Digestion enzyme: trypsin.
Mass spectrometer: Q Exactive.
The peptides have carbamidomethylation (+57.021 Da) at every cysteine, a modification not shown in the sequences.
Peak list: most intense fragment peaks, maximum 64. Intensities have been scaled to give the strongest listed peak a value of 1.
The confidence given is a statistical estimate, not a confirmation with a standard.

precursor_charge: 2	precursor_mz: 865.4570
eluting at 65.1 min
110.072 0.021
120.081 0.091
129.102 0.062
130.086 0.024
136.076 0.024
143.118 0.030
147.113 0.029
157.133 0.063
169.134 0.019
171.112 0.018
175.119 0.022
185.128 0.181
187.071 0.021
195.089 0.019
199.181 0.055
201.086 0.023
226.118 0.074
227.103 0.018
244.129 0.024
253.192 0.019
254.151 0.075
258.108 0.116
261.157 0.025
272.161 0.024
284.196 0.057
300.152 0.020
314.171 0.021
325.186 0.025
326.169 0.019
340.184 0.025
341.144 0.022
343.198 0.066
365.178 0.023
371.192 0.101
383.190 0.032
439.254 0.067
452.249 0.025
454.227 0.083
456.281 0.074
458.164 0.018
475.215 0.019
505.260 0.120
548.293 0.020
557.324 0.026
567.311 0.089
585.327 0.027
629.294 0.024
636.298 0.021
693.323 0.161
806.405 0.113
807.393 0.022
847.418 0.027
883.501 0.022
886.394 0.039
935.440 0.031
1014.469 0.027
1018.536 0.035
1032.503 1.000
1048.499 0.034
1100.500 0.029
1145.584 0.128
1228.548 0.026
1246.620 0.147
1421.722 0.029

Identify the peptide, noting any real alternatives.
IAEGITLPELGMTQEK (high)

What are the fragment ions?
| m/z | ion |
|---|---|
| 147.113 | y1 |
| 505.260 | y4 |
| 636.298 | y5 |
| 693.323 | y6 |
| 806.405 | y7 |
| 935.440 | y8 |
| 1032.503 | y9 |
| 1145.584 | y10 |
| 1246.620 | y11 |
| 185.128 | b2 |
| 314.171 | b3 |
| 371.192 | b4 |
| 585.327 | b6 |
| 129.102 | y1-H2O |
| 130.086 | y1-NH3 |
| 567.311 | b6-H2O |
| 157.133 | a2 |
| 343.198 | a4 |
| 143.118 | internal-GI-CO |
| 171.112 | internal-GI |
| 187.071 | internal-EG |
| 201.086 | internal-AE |
| 227.103 | internal-PE |
| 254.151 | internal-GIT-H2O |
| 258.108 | internal-QE |
| 272.161 | internal-GIT |
| 340.184 | internal-LPE |
| 629.294 | internal-PELGMT |

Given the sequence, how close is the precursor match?
The error is +1.5 ppm, given a calculated m/z of 865.4557.

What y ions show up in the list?
y1, y4, y5, y6, y7, y8, y9, y10 and y11.